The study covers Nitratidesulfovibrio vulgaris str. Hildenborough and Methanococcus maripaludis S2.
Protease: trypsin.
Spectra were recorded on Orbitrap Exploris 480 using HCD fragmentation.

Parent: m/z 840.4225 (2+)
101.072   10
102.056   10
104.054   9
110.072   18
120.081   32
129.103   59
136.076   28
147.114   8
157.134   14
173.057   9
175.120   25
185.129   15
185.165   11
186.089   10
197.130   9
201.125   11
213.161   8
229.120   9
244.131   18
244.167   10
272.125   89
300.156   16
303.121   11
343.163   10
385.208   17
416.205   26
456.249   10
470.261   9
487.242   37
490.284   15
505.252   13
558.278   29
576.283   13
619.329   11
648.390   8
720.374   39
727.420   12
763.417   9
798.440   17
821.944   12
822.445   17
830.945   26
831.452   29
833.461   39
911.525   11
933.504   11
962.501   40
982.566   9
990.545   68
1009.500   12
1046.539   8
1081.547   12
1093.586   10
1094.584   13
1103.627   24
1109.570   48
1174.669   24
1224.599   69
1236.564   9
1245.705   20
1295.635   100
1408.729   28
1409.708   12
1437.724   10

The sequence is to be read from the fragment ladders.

Precursor (2+) at m/z 840.4225: neutral mass 1678.830 Da.

Starting from water plus a proton (19.018), the y series reads from the C-terminus:
y1 175.120: +156.102 = R
y ion 490.284: +315.164 = an open gap
y ion 619.329: +129.045 = E
y ion 720.374: +101.045 = T
y ion 833.461: +113.087 = L/I
y ion 962.501: +129.040 = E
y ion 1109.570: +147.069 = F
y ion 1224.599: +115.029 = D
y ion 1295.635: +71.036 = A
y ion 1408.729: +113.094 = L/I
What remains between the final y ion and the whole peptide (MH+)? 271.11 = possibly D + R

b series, read from the N-terminus, beginning at a proton (1.007):
b2 173.057: +172.050 = possibly D + G
b3 272.125: +99.068 = V
b4 385.208: +113.083 = L/I
b5 456.249: +71.041 = A

Result: <gap 172.050>VLADFELTE<gap 315.164>R, incomplete where a mass is shown. L stands for leucine or isoleucine, which have the same mass.

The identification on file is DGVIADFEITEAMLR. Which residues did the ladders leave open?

172.050 = DG (calculated 172.048)
315.164 = AML (calculated 315.162)
Peptide mass: 1678.824 Da (calculated).

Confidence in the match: very strong, 99%
Fragment annotation:
y11	1295.635
b3	272.125
y10	1224.599
y9	1109.570
y8	962.501
y6	720.374
y7	833.461
F immonium	120.081
y12	1408.729
y1	175.120
a3	244.131
b4	385.208
int(IAD)	300.156
int(IA)	185.129
y4	490.284
int(IA-CO)	157.134
int(VI-CO)	185.165
y5	619.329
E immonium	102.056
b5	456.249
M immonium	104.054
b2	173.057
int(VI)	213.161